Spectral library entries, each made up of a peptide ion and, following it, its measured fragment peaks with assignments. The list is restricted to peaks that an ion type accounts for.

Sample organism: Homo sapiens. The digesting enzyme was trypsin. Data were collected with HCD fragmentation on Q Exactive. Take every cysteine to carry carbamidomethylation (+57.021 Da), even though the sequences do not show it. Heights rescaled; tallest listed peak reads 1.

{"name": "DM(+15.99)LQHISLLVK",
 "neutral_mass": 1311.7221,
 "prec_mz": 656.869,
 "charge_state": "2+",
 "mz": [147.113, 129.103, 130.087, 263.070, 110.072, 246.181, 809.524, 672.472, 251.150, 624.867, 199.072, 841.384, 559.380, 936.450, 823.378, 1067.546, 201.124, 954.472, 359.267, 641.274, 101.071, 314.208, 754.354, 577.273, 173.129, 376.154, 228.172, 312.157, 472.346, 726.364, 379.208, 223.156, 690.353, 451.269, 405.266, 242.151, 185.165, 266.124, 213.160],
 "i": [1.00, 0.85, 0.75, 0.49, 0.46, 0.36, 0.20, 0.18, 0.17, 0.16, 0.15, 0.14, 0.14, 0.14, 0.13, 0.12, 0.12, 0.12, 0.11, 0.11, 0.11, 0.10, 0.10, 0.10, 0.09, 0.09, 0.06, 0.05, 0.05, 0.05, 0.05, 0.05, 0.05, 0.05, 0.05, 0.04, 0.04, 0.03, 0.03],
 "label": ["y1", "y1-H2O", "y1-NH3", "b2", "imm H", "y2", "y7", "y6", "internal HI", "prec-CH4SO²⁺", "b2-CH4SO", "b7", "y5", "b8-H2O", "b7-H2O", "b9", "internal IS", "b8", "y3", "b5", "imm Q", "internal ISL", "b6", "b5-CH4SO", "internal IS-CO", "b3", "y2-H2O", "b3-CH4SO", "y4", "a6", "internal LQH", "internal HI-CO", "b6-CH4SO", "internal HISL", "y7²⁺", "internal LQ", "internal LV-CO", "internal QH", "internal LV"]}
Estimated confidence: 99%

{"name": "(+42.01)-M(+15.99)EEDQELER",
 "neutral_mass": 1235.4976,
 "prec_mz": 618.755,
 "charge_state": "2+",
 "mz": [190.053, 175.119, 1047.460, 789.374, 86.097, 674.347, 417.247, 304.161, 241.081, 918.413, 546.290, 255.096, 162.059, 657.321, 102.055, 101.071, 900.403, 259.093, 88.040, 158.093, 244.093, 319.095, 112.088, 243.134, 157.108, 129.114],
 "i": [1.00, 0.49, 0.43, 0.37, 0.28, 0.27, 0.18, 0.17, 0.15, 0.15, 0.15, 0.14, 0.13, 0.13, 0.11, 0.06, 0.05, 0.05, 0.04, 0.04, 0.04, 0.04, 0.04, 0.03, 0.03, 0.03],
 "label": ["b1", "y1", "y8", "y6", "imm L/I", "y5", "y3", "y2", "internal EE-H2O", "y7", "y4", "b2-CH4SO", "a1", "y5-NH3", "imm E", "imm Q", "y7-H2O", "internal EE", "imm D", "y1-NH3", "internal DQ", "b2", "imm R-NH3", "internal EL", "y1-H2O", "imm R"]}
Estimated confidence: 99%

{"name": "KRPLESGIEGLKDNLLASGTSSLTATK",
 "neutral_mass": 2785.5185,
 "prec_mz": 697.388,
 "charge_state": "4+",
 "mz": [825.957, 865.462, 1023.540, 707.393, 952.489, 769.425, 215.138, 420.245, 882.501, 268.176, 768.433, 1005.523, 201.123, 881.517, 808.436, 1180.658, 319.198, 505.786, 620.365, 484.241, 441.261, 248.161, 654.878, 243.134, 343.161, 211.144, 228.135, 225.124, 197.129],
 "i": [1.00, 0.78, 0.78, 0.71, 0.71, 0.69, 0.62, 0.60, 0.60, 0.35, 0.33, 0.32, 0.29, 0.28, 0.27, 0.26, 0.26, 0.25, 0.24, 0.23, 0.23, 0.22, 0.22, 0.21, 0.20, 0.20, 0.19, 0.17, 0.17],
 "label": ["b15²⁺", "y9", "y11", "y7", "y10", "b14²⁺", "internal LT", "y4", "b16²⁺", "b2-NH3", "b7", "y11-H2O", "internal SL", "b8", "y8", "b11", "y3", "b9²⁺", "y6", "internal PLESG", "b8²⁺", "y2", "b12²⁺", "internal LE", "internal DNL", "internal PL", "internal NL", "internal LE-H2O", "internal LT-H2O"]}
Estimated confidence: 99%